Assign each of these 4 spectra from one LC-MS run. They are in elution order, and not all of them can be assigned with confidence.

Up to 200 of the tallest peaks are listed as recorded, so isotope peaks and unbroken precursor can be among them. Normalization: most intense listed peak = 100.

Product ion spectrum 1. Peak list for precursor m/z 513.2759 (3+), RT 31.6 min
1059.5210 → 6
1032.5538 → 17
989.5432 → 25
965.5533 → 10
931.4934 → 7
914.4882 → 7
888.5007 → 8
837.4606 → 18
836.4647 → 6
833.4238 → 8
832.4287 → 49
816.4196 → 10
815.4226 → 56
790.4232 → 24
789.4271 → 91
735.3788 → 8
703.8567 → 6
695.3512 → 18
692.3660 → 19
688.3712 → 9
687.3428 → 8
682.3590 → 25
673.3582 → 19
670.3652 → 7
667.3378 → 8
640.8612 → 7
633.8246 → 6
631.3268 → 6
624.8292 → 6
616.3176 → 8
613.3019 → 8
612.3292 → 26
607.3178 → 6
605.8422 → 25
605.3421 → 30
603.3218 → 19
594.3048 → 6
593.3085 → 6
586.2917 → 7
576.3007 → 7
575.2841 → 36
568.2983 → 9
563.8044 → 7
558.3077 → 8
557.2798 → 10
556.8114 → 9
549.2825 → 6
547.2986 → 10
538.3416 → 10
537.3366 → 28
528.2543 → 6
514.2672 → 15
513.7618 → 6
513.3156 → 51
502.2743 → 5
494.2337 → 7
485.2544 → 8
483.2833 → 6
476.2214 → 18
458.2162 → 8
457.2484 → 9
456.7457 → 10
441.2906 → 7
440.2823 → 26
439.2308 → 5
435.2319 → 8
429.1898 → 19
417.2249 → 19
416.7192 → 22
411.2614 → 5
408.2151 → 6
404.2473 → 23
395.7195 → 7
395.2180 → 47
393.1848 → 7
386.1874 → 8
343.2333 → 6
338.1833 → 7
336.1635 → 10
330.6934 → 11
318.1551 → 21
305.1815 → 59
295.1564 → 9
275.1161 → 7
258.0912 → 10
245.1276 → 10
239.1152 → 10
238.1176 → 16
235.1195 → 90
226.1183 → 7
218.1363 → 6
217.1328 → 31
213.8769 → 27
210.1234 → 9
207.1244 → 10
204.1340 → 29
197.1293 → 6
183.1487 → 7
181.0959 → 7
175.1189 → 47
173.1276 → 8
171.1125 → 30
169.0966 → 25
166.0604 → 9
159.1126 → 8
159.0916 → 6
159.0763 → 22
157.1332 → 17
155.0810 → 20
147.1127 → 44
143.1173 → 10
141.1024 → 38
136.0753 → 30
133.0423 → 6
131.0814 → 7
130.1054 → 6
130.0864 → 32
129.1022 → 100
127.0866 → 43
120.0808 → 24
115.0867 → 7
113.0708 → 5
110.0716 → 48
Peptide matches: no reliable match

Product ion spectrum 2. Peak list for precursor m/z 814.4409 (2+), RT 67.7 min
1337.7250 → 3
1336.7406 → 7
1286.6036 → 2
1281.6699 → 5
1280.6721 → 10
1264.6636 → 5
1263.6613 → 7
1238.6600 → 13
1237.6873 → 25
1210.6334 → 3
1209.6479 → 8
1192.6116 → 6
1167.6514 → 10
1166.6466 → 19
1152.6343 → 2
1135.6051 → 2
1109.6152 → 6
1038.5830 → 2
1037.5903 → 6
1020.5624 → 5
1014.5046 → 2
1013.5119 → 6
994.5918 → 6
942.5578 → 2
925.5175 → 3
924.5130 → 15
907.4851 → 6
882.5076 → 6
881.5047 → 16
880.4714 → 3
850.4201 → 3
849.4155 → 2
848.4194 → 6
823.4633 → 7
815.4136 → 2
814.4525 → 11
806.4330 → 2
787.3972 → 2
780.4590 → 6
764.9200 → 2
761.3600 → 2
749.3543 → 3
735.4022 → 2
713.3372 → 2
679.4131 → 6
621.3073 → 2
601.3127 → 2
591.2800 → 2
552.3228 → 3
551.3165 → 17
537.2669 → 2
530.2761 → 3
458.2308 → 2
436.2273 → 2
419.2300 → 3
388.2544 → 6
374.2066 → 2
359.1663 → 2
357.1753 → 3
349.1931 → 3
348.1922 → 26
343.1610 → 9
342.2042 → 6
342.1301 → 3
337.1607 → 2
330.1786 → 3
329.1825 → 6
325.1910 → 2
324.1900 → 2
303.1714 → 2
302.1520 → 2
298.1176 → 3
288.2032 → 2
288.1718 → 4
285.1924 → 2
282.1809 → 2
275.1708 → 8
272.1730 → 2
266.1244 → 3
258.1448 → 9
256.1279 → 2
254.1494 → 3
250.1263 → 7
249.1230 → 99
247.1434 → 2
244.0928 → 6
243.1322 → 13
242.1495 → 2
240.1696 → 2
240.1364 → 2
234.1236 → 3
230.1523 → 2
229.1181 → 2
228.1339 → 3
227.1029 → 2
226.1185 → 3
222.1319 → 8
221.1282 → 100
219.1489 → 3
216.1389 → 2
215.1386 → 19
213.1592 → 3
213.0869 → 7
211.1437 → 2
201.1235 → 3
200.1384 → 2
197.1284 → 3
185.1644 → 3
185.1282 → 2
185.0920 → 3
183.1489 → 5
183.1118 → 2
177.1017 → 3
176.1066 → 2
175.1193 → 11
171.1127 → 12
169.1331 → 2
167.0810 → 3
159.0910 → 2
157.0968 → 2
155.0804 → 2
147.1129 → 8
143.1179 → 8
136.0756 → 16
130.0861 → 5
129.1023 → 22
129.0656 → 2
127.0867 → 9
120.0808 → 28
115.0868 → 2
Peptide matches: unassigned

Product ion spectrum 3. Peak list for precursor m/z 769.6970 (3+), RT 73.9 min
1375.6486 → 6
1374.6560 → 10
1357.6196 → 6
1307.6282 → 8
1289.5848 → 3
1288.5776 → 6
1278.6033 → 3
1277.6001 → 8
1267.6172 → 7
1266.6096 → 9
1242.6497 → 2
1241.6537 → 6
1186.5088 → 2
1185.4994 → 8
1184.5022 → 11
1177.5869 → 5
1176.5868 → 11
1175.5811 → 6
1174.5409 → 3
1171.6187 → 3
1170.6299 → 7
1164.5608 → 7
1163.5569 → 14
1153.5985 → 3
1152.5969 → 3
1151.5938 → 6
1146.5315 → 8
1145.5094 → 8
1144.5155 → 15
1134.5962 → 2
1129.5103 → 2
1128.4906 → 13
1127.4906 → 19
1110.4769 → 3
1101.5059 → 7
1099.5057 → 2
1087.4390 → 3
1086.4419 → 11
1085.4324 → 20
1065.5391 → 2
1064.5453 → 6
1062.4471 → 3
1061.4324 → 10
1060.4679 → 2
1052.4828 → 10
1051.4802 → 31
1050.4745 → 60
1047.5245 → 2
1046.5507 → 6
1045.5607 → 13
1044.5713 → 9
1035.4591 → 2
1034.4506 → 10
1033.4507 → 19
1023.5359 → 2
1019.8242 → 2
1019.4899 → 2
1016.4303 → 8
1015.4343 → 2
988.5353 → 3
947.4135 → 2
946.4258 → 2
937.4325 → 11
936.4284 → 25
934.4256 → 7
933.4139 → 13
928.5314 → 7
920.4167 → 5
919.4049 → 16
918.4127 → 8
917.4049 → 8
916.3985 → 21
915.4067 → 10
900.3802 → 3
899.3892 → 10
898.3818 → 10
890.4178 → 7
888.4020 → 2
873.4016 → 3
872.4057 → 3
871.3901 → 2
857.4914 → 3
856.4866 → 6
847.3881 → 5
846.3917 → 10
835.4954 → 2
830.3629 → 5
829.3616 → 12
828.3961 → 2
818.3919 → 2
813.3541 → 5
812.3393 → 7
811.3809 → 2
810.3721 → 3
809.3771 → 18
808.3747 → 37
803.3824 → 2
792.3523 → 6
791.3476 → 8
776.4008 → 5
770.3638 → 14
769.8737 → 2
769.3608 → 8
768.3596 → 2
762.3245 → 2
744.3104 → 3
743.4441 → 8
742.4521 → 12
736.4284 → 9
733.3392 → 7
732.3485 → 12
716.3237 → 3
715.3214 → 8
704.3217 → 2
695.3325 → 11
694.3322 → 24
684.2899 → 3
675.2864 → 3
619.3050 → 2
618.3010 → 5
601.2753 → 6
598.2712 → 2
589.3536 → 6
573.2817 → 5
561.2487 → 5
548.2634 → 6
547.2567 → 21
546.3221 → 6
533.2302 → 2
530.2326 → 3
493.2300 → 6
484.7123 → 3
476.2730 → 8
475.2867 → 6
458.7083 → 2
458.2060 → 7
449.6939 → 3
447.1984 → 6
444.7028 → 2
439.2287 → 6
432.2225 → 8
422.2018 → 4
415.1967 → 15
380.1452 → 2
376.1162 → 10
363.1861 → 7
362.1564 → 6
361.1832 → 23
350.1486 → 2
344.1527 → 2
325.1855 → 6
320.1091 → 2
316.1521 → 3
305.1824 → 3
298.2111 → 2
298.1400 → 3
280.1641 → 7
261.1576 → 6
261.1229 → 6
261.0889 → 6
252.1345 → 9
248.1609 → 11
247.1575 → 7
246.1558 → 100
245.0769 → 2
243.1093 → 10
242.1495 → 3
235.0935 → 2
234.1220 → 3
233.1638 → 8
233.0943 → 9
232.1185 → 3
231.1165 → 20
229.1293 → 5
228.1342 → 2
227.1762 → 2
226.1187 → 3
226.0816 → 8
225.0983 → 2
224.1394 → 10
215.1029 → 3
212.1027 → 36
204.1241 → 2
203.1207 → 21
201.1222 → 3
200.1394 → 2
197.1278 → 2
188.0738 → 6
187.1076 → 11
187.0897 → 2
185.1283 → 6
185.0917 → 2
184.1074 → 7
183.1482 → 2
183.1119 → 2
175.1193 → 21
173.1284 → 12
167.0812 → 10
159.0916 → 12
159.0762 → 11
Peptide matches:
  [Carbamyl]-KPYWNNSPNINQNFWDAR [85%]
Precursor error: +3.2 ppm
Identified fragments:
* 159.0916 = W immonium
* 167.0812 = int SP-H2O
* 175.1193 = y1
* 184.1074 = int PN-CO
* 185.0917 = int SP
* 200.1394 = int NI-CO
* 212.1027 = int PN
* 228.1342 = int NI
* 229.1293 = y2-NH3
* 243.1093 = int NQ
* 246.1558 = y2
* 247.1575 = y2+i
* 252.1345 = b2-NH3
* 261.1229 = int PY
* 325.1855 = int PNI
* 344.1527 = y3-NH3
* 350.1486 = int YW
* 361.1832 = y3
* 415.1967 = b3-NH3
* 432.2225 = b3
* 439.2287 = int PNIN
* 458.2060 = b7-H2O^2
* 458.7083 = b7-H2O^2+i
* 530.2326 = y4-NH3
* 547.2567 = y4
* 548.2634 = y4+i
* 561.2487 = int PYWN
* 573.2817 = y9-H2O^2
* 601.2753 = b4-NH3
* 618.3010 = b4
* 619.3050 = b4+i
* 675.2864 = int PYWNN
* 694.3322 = y5
* 695.3325 = y5+i
* 715.3214 = b5-NH3
* 716.3237 = b5-NH3+i
* 732.3485 = b5
* 762.3245 = int PYWNNS
* 791.3476 = y6-NH3
* 792.3523 = y6-NH3+i
* 808.3747 = y6
* 809.3771 = y6+i
* 818.3919 = a6
* 829.3616 = b6-NH3
* 830.3629 = b6-NH3+i
* 846.3917 = b6
* 847.3881 = b6+i
* 872.4057 = b14-NH3^2
* 915.4067 = b7-H2O
* 916.3985 = b7-NH3
* 917.4049 = b7-NH3+i
* 918.4127 = y7-H2O
* 919.4049 = y7-NH3
* 933.4139 = b7
* 934.4256 = b7+i
* 936.4284 = y7
* 937.4325 = y7+i
* 1033.4507 = y8-NH3
* 1034.4506 = y8-NH3+i
* 1035.4591 = y8-NH3+2i
* 1050.4745 = y8
* 1051.4802 = y8+i
* 1052.4828 = y8+2i
* 1127.4906 = b9-NH3
* 1128.4906 = b9-NH3+i
* 1144.5155 = b9
* 1145.5094 = b9+i
* 1146.5315 = y9-NH3
* 1163.5569 = y9
* 1164.5608 = y9+i
* 1277.6001 = y10
* 1278.6033 = y10+i
* 1357.6196 = y11-NH3
* 1374.6560 = y11
* 1375.6486 = y11+i

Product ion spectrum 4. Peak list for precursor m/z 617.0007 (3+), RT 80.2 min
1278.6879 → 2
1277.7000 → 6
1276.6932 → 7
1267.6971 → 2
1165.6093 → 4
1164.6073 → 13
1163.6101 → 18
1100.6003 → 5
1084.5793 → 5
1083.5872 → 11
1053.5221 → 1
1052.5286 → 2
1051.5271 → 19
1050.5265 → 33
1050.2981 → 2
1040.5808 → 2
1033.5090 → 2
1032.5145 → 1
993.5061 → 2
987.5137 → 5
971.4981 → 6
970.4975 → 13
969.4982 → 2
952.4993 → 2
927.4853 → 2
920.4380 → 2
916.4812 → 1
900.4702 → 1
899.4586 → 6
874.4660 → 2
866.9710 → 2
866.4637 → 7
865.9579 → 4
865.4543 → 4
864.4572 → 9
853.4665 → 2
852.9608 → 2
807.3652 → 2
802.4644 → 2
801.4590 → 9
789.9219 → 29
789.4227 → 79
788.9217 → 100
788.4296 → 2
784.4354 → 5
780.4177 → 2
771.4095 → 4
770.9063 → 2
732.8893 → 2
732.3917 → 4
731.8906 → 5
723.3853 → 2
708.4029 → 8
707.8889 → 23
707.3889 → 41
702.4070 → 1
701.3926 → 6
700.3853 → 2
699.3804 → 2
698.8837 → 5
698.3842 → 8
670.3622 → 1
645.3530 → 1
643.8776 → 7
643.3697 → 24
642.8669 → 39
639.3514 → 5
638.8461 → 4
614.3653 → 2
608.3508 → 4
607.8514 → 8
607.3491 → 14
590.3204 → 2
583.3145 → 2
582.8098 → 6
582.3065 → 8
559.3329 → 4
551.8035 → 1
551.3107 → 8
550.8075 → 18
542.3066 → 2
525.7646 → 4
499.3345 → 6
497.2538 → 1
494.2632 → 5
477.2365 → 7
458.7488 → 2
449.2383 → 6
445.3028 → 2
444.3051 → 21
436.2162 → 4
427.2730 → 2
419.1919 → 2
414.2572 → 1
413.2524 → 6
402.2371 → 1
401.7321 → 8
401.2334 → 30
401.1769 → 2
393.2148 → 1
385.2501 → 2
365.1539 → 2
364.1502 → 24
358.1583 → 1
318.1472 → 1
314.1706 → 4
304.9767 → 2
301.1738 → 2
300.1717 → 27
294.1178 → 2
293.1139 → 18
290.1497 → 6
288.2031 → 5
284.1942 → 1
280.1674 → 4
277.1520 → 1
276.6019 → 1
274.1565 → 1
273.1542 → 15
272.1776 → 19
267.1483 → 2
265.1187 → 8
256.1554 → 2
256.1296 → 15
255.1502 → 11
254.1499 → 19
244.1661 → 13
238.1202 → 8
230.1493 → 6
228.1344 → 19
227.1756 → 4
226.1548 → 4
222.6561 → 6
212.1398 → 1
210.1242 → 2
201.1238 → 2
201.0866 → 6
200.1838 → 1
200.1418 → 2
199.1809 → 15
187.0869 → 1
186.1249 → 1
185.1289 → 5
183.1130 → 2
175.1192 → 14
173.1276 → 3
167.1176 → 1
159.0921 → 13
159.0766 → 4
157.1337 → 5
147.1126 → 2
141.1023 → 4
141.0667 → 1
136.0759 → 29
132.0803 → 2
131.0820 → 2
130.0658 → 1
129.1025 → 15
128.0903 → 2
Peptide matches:
  TK[Carbamyl]YEAIIADLEDRLR [90%]
Precursor error: +3.3 ppm
Identified fragments:
* 136.0759 = Y immonium
* 157.1337 = int AI-CO
* 175.1192 = y1
* 185.1289 = int AI
* 199.1809 = int II-CO
* 200.1838 = int II-CO+i
* 201.0866 = int EA
* 222.6561 = y3^2
* 227.1756 = int II
* 256.1296 = b2-NH3
* 265.1187 = int YE-CO
* 273.1542 = b2
* 274.1565 = b2+i
* 280.1674 = y4^2
* 288.2031 = y2
* 293.1139 = int YE
* 294.1178 = int YE+i
* 314.1706 = int EAI
* 358.1583 = int DLE
* 364.1502 = int YEA
* 365.1539 = int YEA+i
* 401.1769 = int EDR
* 401.2334 = y6^2
* 401.7321 = y6^2+i
* 402.2371 = y6^2+2i
* 419.1919 = b3-NH3
* 427.2730 = y3-NH3
* 436.2162 = b3
* 444.3051 = y3
* 458.7488 = y7^2
* 477.2365 = int YEAI
* 494.2632 = y8^2
* 542.3066 = y4-NH3
* 550.8075 = y9^2
* 551.3107 = y9^2+i
* 559.3329 = y4
* 583.3145 = y14^3
* 607.3491 = y10^2
* 607.8514 = y10^2+i
* 608.3508 = y10^2+2i
* 642.8669 = y11^2
* 643.3697 = y11^2+i
* 670.3622 = y5-H2O
* 698.3842 = y12-H2O^2
* 698.8837 = y12-H2O^2+i
* 699.3804 = y12-H2O^2+2i
* 707.3889 = y12^2
* 707.8889 = y12^2+i
* 784.4354 = y6-NH3
* 788.9217 = y13^2
* 789.4227 = y13^2+i
* 789.9219 = y13^2+2i
* 801.4590 = y6
* 802.4644 = y6+i
* 874.4660 = y14^2
* 899.4586 = y7-NH3
* 916.4812 = y7
* 970.4975 = y8-NH3
* 971.4981 = y8-NH3+i
* 987.5137 = y8
* 1083.5872 = y9-NH3
* 1100.6003 = y9
* 1267.6971 = y11-NH3

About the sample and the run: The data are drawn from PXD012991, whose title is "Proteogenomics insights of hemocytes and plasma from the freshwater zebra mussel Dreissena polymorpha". This sample is of Dreissena polymorpha origin. Peptides were generated by digestion with trypsin. Acquired on Q Exactive.